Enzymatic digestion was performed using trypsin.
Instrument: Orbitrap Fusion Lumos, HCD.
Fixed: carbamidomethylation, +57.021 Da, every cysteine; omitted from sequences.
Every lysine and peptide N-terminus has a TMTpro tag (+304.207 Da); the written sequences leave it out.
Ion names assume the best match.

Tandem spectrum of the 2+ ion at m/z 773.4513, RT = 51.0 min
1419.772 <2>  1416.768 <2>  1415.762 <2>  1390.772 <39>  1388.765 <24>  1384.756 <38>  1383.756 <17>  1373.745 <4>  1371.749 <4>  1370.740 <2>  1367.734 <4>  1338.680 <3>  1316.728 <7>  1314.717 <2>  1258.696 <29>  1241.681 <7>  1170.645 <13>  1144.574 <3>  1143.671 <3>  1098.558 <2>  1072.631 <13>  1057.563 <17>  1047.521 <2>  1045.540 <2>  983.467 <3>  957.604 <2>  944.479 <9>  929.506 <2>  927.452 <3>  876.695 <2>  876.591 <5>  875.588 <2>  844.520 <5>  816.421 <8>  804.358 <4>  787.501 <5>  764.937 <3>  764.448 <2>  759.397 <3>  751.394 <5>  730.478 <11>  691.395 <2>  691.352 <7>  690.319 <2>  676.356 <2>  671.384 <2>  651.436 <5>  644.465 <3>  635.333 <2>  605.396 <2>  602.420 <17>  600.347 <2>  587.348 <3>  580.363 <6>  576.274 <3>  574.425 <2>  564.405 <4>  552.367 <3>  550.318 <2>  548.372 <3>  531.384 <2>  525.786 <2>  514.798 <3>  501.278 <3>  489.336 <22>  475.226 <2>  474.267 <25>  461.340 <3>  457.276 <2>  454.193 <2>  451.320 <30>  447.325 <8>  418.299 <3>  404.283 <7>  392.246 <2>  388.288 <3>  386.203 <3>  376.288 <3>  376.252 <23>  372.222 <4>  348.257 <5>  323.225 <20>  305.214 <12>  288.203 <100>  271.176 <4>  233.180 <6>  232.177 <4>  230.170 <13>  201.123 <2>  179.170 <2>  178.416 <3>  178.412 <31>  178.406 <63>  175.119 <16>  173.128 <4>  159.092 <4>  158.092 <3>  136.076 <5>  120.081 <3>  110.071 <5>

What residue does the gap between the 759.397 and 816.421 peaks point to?
The residue mass of glycine (G) is 57.021, which matches the gap of 57.024.

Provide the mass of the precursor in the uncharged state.
1544.888 Da, calculated as (m/z − 1.00728) × 2.

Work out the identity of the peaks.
[(158.09, "y1-NH3"), (175.12, "y1"), (271.18, "y2-NH3"), (288.20, "y2"), (305.21, "whole tag"), (348.26, "a1"), (376.25, "b1"), (386.20, "y3-NH3"), (461.34, "a2"), (474.27, "y4"), (489.34, "b2"), (574.43, "a3"), (602.42, "b3"), (730.48, "b4"), (759.40, "y7"), (764.45, "parent-H2O²⁺"), (764.94, "parent-NH3²⁺"), (787.50, "b5"), (816.42, "y8"), (844.52, "b6"), (927.45, "y9-NH3"), (944.48, "y9"), (957.60, "b7"), (1057.56, "y10"), (1072.63, "b8"), (1143.67, "b9"), (1170.65, "y11"), (1258.70, "b10")]

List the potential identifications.
1. AIIQGGLDADLR (99%)